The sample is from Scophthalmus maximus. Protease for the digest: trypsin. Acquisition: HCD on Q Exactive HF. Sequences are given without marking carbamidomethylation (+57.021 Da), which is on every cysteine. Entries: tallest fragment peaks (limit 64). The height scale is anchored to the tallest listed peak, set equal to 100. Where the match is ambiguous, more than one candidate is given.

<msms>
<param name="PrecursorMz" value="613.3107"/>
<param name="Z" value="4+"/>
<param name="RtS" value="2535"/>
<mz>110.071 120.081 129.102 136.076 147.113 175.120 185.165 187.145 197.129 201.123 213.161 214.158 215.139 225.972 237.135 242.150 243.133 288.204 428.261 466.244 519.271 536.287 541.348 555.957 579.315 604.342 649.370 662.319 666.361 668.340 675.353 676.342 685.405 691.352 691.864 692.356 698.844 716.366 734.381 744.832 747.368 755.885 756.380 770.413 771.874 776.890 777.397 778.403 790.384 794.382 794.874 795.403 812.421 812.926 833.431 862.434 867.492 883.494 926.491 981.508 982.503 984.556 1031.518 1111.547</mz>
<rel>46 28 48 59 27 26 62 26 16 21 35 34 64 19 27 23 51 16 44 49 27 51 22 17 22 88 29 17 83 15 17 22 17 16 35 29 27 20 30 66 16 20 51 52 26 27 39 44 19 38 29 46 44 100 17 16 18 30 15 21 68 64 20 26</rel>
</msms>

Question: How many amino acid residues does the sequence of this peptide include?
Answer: It contains 20 residues.

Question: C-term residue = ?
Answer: Arginine (R).

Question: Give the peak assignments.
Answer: 666.361 y5; 136.076 imm Y; 536.287 b5; 466.244 y3; 795.403 y6; 110.071 imm H; 778.403 b7; 777.397 y6-H2O; 649.370 b6; 237.135 b2; 698.844 b12-H2O 2+; 771.874 b13 2+; 175.120 y1

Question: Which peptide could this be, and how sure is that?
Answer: HVAEVLEYTKDEQLESLYQR - 99%